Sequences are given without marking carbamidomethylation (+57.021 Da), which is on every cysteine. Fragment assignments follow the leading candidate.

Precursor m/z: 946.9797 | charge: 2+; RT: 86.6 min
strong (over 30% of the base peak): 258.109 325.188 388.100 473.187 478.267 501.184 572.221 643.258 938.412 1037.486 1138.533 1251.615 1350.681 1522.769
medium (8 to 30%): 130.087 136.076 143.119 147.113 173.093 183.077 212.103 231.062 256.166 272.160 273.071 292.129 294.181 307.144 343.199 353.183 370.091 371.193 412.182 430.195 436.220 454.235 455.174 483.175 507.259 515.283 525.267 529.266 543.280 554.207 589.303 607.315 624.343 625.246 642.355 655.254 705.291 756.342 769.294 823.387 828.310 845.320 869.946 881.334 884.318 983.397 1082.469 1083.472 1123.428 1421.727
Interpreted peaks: 147.113 [y1 +K] | 294.181 [y2 +F] | 478.267 [y4 +PS] | 607.315 [y5 +E] | 823.387 [y7 +SE] | 938.412 [y8 +D] | 1037.486 [y9 +V] | 1138.533 [y10 +T] | 1251.615 [y11 +L] | 1350.681 [y12 +V] | 1421.727 [y13 +A] | 1522.769 [y14 +T] | 258.109 [b3 +EAG] | 371.193 [b4 +I] | 543.280 [b6 +TA] | 642.355 [b7 +V] | 130.087 [y1-NH3] | 589.303 [y5-H2O] | 183.077 [b2-H2O] | 353.183 [b4-H2O] | 454.235 [b5-H2O] | 525.267 [b6-H2O] | 624.343 [b7-H2O] | 173.093 [a2] | 343.199 [a4] | 515.283 [a6] | 272.160 [internal-GIT]
Peptide matches:
1) EAGITAVLTVDSEEPSFK | 0.99
Backbone bonds with an ion: 13 of 17
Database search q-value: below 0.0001
Protein: Dual specificity protein phosphatase 12 (DUSP12, Q9UNI6)

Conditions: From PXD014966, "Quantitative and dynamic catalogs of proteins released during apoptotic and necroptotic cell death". The analysed material came from Homo sapiens. Sample details: time: 7 h; method: label-free. Proteins were proteolysed with trypsin. Note that fragmentation was by HCD.